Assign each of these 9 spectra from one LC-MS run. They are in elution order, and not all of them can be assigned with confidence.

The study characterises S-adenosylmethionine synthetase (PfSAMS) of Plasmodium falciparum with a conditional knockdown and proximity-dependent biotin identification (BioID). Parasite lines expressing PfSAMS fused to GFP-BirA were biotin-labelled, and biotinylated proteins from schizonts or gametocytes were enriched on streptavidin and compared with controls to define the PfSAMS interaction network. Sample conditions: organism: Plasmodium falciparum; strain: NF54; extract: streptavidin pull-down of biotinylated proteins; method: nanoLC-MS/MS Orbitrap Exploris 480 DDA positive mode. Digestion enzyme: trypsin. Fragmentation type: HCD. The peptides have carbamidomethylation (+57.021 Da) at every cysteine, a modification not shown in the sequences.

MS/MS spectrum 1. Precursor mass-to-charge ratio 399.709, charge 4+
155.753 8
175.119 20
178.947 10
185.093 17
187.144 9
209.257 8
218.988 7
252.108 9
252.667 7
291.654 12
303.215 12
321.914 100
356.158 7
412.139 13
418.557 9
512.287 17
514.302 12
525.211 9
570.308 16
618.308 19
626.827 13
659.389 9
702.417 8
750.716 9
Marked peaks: 175.119: y1 +R, 303.215: y2 +K, 659.389: y5 +NEI, 512.287: y8²⁺ +LNH, 626.827: y10²⁺ +ND, 618.308: y10-NH3²⁺
Best candidate: ETINDLNHNEIKR
P(correct): 90%
Also possible: none in contention
Mods: none
Chemical formula: C66H110N22O24
Calculated monoisotopic mass: 1594.8063 Da
Order taken from the database: E1-I3, N4-D5, L6-H8, N9-I11

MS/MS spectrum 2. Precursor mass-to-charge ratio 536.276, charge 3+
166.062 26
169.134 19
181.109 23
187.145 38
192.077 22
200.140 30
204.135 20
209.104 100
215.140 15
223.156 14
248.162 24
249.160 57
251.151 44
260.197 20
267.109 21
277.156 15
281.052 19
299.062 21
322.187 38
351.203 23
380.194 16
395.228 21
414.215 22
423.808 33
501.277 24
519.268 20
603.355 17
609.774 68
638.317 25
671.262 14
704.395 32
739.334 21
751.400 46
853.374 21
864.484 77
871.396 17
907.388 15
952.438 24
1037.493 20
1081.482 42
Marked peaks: 603.355: y5, 704.395: y6 +T, 1037.493: y9 +DSM
Best candidate: QNLTIDSMTDVNKK
P(correct): 60%
Also possible: other [40%]
Another precursor seems to contribute: IYIHEVNDNDFTK/3 at m/z 536.60, with 248.162: y2, 277.156: b2, 395.228: y3, 853.374: y7, 952.438: y8, 1081.482: y9

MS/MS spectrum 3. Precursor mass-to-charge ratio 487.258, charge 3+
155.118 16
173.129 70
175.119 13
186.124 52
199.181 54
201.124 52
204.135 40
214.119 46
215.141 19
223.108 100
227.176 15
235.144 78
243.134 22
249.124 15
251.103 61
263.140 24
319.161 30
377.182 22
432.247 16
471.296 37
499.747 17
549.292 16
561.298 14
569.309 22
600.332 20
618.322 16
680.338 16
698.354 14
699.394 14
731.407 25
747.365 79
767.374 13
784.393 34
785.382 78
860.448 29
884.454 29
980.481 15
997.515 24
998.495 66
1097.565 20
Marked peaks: 204.135: y2 +GK, 784.393: y7, 997.515: y9 +NV, 201.124: b2 +LS, 186.124: y2-H2O, 680.338: y6-NH3, 767.374: y7-NH3, 980.481: y9-NH3, 173.129: a2
Best candidate: LSYVNVSEHLNGK
P(correct): 90%
Also possible: none in contention
Mods: none
Chemical formula: C64H102N18O21
Calculated monoisotopic mass: 1458.7467 Da
Order taken from the database: L1-S2, Y3-V4, N5-V6, S7-N11, G12-K13

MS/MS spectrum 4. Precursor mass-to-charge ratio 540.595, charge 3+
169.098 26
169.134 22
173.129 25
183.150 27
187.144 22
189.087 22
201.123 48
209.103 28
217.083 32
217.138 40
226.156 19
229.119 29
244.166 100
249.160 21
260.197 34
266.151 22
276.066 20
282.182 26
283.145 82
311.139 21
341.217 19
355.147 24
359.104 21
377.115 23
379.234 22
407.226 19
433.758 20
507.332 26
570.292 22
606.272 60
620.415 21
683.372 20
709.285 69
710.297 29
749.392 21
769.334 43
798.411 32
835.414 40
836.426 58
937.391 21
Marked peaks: 244.166: y2 +PK, 407.226: y3 +Y, 570.292: y4 +Y, 683.372: y5 +I, 798.411: y6 +D, 709.285: b7, 355.147: b7²⁺, 937.391: b9 +ID, 226.156: y2-H2O
Best candidate: LGHGNDDIDIYYPK
P(correct): 90%
Also possible: none in contention
Mods: none
Chemical formula: C73H106N18O24
Calculated monoisotopic mass: 1618.7627 Da
Order taken from the database: L1-D7, P13-K14

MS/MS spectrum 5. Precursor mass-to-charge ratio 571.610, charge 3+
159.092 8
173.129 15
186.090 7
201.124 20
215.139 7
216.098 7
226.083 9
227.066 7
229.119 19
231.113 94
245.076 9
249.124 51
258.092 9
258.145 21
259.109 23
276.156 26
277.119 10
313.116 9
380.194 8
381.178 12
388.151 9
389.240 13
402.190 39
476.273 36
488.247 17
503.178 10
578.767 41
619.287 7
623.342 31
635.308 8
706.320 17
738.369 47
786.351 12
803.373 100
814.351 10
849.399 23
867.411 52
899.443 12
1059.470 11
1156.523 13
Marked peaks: 276.156: y2 +EK, 786.351: y6, 899.443: y7 +L, 1059.470: y8 +C, 1156.523: y9 +P, 578.767: y9²⁺, 635.308: y10²⁺ +L, 258.145: y2-H2O, 226.083: b2-H2O, 227.066: b2-NH3, 313.116: b3-H2O, 216.098: a2
Best candidate: ENSILPCLCNVHEK
P(correct): 90%
Also possible: none in contention
Mods: only the fixed ones
Chemical formula: C71H117N21O24S2
Calculated monoisotopic mass: 1711.8022 Da
Order taken from the database: E1-I4, C9-H12, E13-K14
Another precursor seems to contribute: EFEDFSLEK/2 at m/z 572.27, with 277.119: b2, 389.240: y3, 476.273: y4, 623.342: y5, 738.369: y6, 867.411: y7

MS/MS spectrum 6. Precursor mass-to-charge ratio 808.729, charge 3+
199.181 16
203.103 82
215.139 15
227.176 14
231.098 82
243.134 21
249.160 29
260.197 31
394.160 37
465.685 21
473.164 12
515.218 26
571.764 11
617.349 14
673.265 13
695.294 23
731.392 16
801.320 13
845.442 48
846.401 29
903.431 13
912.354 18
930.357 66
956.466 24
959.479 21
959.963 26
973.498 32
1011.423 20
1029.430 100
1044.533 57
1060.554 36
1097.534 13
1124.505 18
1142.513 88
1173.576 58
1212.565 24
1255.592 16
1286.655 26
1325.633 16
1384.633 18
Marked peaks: 260.197: y2 +LK, 1212.565: y10, 1325.633: y11 +L, 959.479: y16²⁺, 1097.534: y18²⁺ +YL, 231.098: b2 +TE, 394.160: b3 +Y, 203.103: a2
Best candidate: TEYLLNNNHLNYNNTTNMLK
P(correct): 90%
Also possible: none in contention
Mods: none
Chemical formula: C104H162N30O35S
Calculated monoisotopic mass: 2423.1540 Da
Order taken from the database: T1-E2, L5-H9, N11-M18, L19-K20

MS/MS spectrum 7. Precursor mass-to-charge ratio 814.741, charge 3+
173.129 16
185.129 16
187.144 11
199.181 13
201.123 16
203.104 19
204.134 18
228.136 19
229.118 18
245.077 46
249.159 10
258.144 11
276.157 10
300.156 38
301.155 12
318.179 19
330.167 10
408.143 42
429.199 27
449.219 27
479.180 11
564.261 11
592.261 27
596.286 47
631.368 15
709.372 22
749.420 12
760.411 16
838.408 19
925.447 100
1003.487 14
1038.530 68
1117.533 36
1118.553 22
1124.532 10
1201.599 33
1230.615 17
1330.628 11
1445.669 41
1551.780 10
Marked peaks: 276.157: y2 +EK, 631.368: y5 +ELI, 760.411: y6 +E, 1003.487: y8 +NE, 1117.533: y9 +N, 1230.615: y10 +I, 1551.780: y13 +SSF, 203.104: b2 +TT, 258.144: y2-H2O, 1038.530: y19-NH3²⁺, 228.136: internal LGG
Best candidate: TTFSLGGLNSSFINNEEELIEK
P(correct): 90%
Also possible: none in contention
Mods: none
Chemical formula: C107H168N26O39
Calculated monoisotopic mass: 2441.1962 Da
Order taken from the database: F3-N9, S10-F12, N15-E16, E18-I20, E21-K22
Another precursor seems to contribute: AIDEYISEIFMNGK/2 at m/z 815.40, with 185.129: b2, 204.134: y2, 300.156: b3, 318.179: y3, 429.199: b4, 449.219: y4, 592.261: b5, 596.286: y5, 709.372: y6, 925.447: y8, 1201.599: y10, 1445.669: y12

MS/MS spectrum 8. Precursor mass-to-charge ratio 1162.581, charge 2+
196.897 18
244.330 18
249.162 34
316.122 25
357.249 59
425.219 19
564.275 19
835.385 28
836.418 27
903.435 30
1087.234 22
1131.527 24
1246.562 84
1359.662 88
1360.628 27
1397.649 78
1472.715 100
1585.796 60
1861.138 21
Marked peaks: 357.249: y3 +PLK, 903.435: y8, 1131.527: y10 +EV, 1246.562: y11 +D, 1359.662: y12 +L, 1472.715: y13 +I, 1585.796: y14 +I, 835.385: b7-NH3, 249.162: a2, 316.122: internal NNS
Best candidate: YINNSFIILDEVDANMDPLK
P(correct): 90%
Also possible: none in contention
Mods: none
Chemical formula: C104H162N24O34S
Calculated monoisotopic mass: 2323.1406 Da
Order taken from the database: Y1-F6, E11-V12, D13-D17, P18-K20

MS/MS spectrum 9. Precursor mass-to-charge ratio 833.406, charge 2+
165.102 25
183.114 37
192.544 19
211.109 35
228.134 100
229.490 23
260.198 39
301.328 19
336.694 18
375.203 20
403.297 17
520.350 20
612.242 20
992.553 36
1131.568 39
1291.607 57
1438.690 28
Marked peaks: 260.198: y2 +LK, 520.350: y4 +FI, 1131.568: y9, 1291.607: y10 +C, 228.134: b2 +LN, 375.203: b3 +F, 211.109: b2-NH3
Best candidate: LNFCSDDFFFILK
P(correct): 90%
Also possible: none in contention
Mods: only the fixed ones
Chemical formula: C80H112N16O21S
Calculated monoisotopic mass: 1664.7909 Da
Order taken from the database: L1-N2, S5-F9, F10-I11, L12-K13